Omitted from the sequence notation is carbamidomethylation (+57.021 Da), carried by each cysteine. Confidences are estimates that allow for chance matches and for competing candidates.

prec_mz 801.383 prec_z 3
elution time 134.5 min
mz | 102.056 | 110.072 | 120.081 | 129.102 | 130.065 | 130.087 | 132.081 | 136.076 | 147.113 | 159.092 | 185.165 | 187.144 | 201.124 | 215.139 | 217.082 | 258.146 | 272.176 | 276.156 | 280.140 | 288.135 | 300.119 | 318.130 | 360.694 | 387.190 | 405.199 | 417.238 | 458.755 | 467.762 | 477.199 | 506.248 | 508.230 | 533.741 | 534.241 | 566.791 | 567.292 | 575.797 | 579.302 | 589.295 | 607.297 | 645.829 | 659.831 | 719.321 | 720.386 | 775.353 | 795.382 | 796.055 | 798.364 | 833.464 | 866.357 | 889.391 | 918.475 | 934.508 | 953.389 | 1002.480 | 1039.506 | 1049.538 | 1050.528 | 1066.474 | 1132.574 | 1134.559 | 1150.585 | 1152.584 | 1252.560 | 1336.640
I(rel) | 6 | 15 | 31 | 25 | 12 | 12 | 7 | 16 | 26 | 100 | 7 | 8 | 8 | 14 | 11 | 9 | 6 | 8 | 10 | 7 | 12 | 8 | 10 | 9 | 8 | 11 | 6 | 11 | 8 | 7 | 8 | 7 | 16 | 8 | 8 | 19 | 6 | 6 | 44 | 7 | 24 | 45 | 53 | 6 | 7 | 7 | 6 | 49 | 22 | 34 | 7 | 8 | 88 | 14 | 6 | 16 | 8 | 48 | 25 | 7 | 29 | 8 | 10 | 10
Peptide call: AAHGGNVLITDTWISM[Oxidation]GQEEEK (confident)
Residues the ladder does not order: A1-H3, G4-N6, G17-Q18
Peak assignments: 147.113 [y1] | 276.156 [y2] | 405.199 [y3] | 534.241 [y4] | 719.321 [y6] | 866.357 [y7] | 953.389 [y8] | 477.199 [y8(2+)] | 1066.474 [y9] | 533.741 [y9(2+)] | 1252.560 [y10] | 280.140 [b3] | 508.230 [b6] | 607.297 [b7] | 720.386 [b8] | 360.694 [b8(2+)] | 833.464 [b9] | 417.238 [b9(2+)] | 934.508 [b10] | 467.762 [b10(2+)] | 1049.538 [b11] | 1150.585 [b12] | 575.797 [b12(2+)] | 129.102 [y1-H2O] | 130.087 [y1-NH3] | 258.146 [y2-H2O] | 387.190 [y3-H2O] | 889.391 [y8-CH4SO] | 1002.480 [y9-CH4SO] | 458.755 [b10-H2O(2+)] | 1132.574 [b12-H2O] | 566.791 [b12-H2O(2+)] | 659.831 [b13-H2O(2+)] | 579.302 [a7] | 795.382 [precursor-H2O(3+)] | 187.144 [internal-IT-CO] | 201.124 [internal-IS] | 215.139 [internal-IT] | 217.082 [internal-TD] | 288.135 [internal-TW] | 300.119 [internal-TDT-H2O] | 318.130 [internal-TDT] | 102.056 [Imm-E] | 110.072 [Imm-H] | 159.092 [Imm-W] | 567.292 [b12-H2O(2+) M+1]

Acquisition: The sample analysed here came from Homo sapiens. Fragmentation = HCD.